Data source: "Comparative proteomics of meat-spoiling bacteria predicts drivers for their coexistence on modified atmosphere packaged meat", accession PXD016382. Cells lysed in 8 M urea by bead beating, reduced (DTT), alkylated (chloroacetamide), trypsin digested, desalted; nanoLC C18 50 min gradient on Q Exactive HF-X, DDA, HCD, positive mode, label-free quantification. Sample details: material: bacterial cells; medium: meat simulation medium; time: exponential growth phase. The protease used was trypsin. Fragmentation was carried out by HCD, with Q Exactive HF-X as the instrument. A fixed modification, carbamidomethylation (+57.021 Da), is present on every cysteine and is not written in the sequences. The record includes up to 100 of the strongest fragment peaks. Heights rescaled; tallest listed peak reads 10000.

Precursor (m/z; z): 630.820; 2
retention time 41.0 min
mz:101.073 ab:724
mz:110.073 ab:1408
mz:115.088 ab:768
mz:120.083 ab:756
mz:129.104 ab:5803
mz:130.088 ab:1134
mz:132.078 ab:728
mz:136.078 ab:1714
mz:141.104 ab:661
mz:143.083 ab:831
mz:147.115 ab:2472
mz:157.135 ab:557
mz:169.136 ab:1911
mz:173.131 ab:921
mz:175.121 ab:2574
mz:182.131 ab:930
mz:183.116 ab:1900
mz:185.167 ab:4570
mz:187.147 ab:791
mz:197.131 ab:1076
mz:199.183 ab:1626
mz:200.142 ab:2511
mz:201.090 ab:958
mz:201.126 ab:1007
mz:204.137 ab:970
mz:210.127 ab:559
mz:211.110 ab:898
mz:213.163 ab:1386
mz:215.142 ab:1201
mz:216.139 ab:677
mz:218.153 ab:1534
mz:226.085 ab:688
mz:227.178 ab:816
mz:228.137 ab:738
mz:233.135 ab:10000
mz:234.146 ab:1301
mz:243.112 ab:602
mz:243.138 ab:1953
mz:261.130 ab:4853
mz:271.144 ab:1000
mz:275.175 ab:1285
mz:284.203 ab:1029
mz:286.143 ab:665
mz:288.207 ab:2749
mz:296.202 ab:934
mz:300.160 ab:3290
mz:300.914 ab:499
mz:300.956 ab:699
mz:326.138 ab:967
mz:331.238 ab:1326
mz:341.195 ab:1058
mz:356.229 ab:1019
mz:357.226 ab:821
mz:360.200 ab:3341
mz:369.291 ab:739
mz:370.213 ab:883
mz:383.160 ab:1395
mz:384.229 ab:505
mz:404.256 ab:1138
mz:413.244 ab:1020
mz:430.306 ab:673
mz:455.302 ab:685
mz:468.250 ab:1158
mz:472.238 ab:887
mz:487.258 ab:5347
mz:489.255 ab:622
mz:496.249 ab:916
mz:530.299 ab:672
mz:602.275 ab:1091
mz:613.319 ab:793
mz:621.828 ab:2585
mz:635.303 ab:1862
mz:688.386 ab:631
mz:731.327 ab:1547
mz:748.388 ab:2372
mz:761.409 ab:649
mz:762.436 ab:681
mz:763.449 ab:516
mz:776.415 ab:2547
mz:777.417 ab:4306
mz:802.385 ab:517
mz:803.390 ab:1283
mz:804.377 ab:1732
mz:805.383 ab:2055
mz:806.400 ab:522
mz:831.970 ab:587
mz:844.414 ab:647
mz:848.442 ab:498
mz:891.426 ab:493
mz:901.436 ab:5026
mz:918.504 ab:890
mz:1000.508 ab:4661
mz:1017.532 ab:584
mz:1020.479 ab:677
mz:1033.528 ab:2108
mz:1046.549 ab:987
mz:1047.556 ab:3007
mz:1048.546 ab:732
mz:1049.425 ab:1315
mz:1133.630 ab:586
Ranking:
  M[Oxidation]IVGLEDPDAGK [0.99]
Calculated mass: 1259.6068 Da; Matched intensity: 34%; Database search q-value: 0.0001; Protein: ABC-F family ATP-binding cassette domain-containing protein (RAK27_09130, A0AAW9JU80); Location: 48-59; Protein's organism: Carnobacterium maltaromaticum; Residues the ladder does not order: M1-I2, E6-D7, P8-D9
Fragment ions: y1-18 at 129.104, y1-17 at 130.088, y1 at 147.115, b2-64 at 197.131, y2 at 204.137, a2 at 233.135, b2 at 261.130, y3 at 275.175, b3-64 at 296.202, internal GLE at 300.160, b3 at 360.200, y5 at 487.258, y7 at 731.327, y8 at 844.414, y9 at 901.436, y10 at 1000.508
Probably co-isolated: QVDGIIYMGHK/2 at m/z 630.83, with b2 at 228.137, y3 at 341.195, y4 at 472.238, y5 at 635.303, y6 at 748.388, y8 at 918.504, y9 at 1033.528